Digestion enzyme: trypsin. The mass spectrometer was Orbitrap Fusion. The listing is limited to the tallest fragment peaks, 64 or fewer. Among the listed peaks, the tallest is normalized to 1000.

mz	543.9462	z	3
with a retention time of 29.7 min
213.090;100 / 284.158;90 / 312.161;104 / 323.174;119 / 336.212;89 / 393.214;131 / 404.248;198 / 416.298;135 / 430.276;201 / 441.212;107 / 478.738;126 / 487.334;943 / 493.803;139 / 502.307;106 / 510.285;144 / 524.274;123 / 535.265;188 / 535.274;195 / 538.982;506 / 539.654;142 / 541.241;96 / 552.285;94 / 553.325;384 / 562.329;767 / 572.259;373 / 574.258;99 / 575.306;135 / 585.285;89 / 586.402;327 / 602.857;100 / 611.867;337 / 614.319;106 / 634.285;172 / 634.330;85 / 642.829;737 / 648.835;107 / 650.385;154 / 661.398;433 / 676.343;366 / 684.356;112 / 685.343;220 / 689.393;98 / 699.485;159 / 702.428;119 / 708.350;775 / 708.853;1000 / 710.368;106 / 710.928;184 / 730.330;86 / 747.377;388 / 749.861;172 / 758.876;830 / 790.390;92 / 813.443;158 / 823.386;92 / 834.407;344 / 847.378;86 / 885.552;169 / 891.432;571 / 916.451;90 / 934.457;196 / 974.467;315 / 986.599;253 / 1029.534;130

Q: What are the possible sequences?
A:
  LTMGDGNKYFVSVAK 99%

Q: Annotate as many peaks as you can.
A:
m/z 404.248: y4+
m/z 614.319: y11++
m/z 642.829: y12++
m/z 650.385: y6+
m/z 708.350: y13++
m/z 708.853: y13++ 13C
m/z 749.861: y14-H2O++
m/z 758.876: y14++
m/z 813.443: y7+

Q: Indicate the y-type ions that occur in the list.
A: y4, y6, y7, y11, y12, y13 and y14.

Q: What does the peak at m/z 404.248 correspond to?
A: Ion y4+ is the peak at m/z 404.248: the last 4 residues (SVAK), charge 1+.

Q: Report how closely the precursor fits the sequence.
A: With a calculated m/z of 543.9484, the error comes to -4.0 ppm.

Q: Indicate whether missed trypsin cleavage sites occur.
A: Yes, 1: after K8.